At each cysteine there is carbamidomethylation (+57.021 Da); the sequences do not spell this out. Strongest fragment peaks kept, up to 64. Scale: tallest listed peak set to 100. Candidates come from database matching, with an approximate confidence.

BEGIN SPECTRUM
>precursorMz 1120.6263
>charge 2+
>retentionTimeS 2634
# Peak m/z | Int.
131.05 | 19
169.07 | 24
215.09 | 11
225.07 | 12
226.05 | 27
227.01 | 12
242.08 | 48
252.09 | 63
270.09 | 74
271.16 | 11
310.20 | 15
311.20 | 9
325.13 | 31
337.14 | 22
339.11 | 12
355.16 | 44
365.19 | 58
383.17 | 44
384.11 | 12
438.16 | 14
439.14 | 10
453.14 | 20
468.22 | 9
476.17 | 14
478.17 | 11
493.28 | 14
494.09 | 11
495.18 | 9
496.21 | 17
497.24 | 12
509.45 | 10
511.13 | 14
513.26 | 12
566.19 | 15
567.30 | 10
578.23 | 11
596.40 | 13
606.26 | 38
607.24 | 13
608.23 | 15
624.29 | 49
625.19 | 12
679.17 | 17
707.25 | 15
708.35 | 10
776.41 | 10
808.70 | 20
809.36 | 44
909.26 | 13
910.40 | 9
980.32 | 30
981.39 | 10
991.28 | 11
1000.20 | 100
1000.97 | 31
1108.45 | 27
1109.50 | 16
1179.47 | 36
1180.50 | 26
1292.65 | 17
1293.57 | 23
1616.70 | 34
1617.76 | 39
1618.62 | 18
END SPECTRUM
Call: LQPATLPQVLAQATEILFMR
Reliability: 99%
PTMs: none
Calculated monoisotopic mass: 2239.2399 Da
Protein: Nuclear cap-binding protein subunit 1 (Cbp80, Q7K4N3)
Location: 385-404
Protein's organism: Drosophila melanogaster
Neutral mass: 2239.238 Da
Peak assignments:
b2-NH3 225.07
b2 242.08
b3 339.11
y3 453.14
b5-H2O 493.28
b5 511.13
y4 566.19
b6-H2O 606.26
b6 624.29
b6 isotope 625.19
y5 679.17
y14^2 809.36
y7 909.26
y7 isotope 910.40
y8 980.32
y8 isotope 981.39
y18^2 1000.20
y9 1108.45
y9 isotope 1109.50
y10 1179.47
y10 isotope 1180.50
y11 1292.65
y14 1616.70
y14 isotope 1617.76

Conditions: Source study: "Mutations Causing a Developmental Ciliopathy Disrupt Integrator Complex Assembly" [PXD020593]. The study covers Drosophila melanogaster and Homo sapiens. Sample details: strain: S2. Protein cleavage by trypsin. Note that the instrument was Orbitrap Fusion. Fragment masses are of low resolution, good to about 0.5 m/z.